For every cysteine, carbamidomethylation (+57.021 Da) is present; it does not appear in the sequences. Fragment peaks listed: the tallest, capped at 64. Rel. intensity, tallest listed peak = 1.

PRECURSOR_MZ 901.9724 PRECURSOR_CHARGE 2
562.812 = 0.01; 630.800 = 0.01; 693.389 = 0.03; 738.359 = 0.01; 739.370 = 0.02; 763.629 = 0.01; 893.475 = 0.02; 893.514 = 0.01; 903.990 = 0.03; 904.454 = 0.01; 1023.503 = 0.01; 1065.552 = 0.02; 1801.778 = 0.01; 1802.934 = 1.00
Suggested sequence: LK[hydroxyisobutyryl]HVESIGDPEHISR - possible, 40%
Annotation: 1023.503 y9 | 738.359 y13 2+ | 693.389 b5 | 893.514 b7 | 1065.552 b9 | 1802.934 precursor

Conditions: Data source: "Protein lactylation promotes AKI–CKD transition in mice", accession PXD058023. Organism of origin: Mus musculus. Recorded for this sample: material: kidney. Proteolytic enzyme: trypsin. Source instrument: timsTOF Pro. The peak lists were processed by MaxQuant, which moves fragments of known charge to their 1+ m/z.